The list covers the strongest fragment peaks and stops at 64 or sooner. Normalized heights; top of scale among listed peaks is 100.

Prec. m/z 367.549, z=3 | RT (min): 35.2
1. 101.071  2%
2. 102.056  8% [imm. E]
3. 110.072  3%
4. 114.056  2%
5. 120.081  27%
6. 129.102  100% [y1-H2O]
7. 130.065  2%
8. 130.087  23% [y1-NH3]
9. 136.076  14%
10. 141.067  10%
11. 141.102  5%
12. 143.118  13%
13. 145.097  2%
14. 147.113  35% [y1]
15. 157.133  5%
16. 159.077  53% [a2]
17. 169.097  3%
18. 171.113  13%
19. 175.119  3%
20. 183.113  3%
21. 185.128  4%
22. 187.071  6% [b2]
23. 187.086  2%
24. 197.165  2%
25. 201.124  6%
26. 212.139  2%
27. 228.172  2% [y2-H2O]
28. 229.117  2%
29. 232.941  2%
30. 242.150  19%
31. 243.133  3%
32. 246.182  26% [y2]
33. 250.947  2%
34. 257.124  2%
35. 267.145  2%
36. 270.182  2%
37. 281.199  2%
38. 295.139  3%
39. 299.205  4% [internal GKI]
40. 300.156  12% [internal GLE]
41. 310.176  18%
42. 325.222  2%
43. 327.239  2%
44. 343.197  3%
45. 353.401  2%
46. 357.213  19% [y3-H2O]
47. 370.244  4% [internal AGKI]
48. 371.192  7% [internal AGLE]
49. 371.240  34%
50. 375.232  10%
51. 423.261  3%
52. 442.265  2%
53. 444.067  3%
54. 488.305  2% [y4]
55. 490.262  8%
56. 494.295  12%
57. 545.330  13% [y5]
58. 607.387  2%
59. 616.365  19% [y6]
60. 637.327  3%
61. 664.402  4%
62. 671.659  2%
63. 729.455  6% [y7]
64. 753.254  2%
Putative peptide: DAGKIAGLEVK, very high, 99%
Modified residues: none; Bond coverage: 7 of 10; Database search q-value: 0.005; Order taken from the database: D1-A2, G3-K4, L8-E9
Probably mixed in: AGIALYK [z=2] - b3 242.150, y2 310.176, y3 423.261, y4 494.295, y5 607.387, y6 664.402

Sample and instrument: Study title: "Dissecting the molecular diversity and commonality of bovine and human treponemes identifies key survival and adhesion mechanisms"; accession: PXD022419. Protein cleavage by trypsin. MS used: Q Exactive.